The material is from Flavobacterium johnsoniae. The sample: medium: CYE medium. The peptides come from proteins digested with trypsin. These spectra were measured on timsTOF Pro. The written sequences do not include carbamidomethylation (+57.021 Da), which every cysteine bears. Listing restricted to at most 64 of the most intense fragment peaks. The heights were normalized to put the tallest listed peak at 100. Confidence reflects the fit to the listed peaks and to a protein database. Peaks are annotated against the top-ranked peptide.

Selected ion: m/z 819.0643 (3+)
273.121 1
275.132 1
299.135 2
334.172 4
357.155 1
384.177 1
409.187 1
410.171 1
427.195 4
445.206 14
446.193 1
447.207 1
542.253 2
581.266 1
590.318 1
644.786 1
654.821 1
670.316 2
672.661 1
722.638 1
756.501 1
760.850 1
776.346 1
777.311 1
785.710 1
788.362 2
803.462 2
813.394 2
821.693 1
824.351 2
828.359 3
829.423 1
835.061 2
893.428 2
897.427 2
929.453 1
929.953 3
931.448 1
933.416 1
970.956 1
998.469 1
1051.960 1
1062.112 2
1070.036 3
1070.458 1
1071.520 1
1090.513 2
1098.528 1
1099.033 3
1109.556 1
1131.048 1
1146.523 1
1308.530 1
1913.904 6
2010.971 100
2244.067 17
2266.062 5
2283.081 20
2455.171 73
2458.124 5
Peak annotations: 590.32 y10++; 893.43 y14++; 1913.90 y16 +GA; 2010.97 y17 +P; 1070.04 y18++ +Q; 1098.53 y19++ +G; 2283.08 y20 +S; 445.21 b5; 542.25 b6 +P; 670.32 b8 +GA; 2266.06 y20-NH3; 299.14 b4-H2O; 427.20 b5-H2O; 581.27 b7-H2O; 1146.52 b21-NH3++; 813.39 prec-NH3+++; 2455.17 prec; 273.12 internal-SGQ; 1099.03 y19++ iso1
Candidate: TASGQPGAEYWQNRADYQITAK
Match confidence: very likely, 90%
Mods: none; Elemental formula: C107H159N31O36; Monoisotopic mass: 2454.1564 Da; Precursor mass error: +6.0 ppm; Matched intensity: 75%; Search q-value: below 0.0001; Protein's organism: Flavobacterium johnsoniae; Residues whose order the peaks leave open: T1-A2, G7-A8, E9-Q12, N13-K22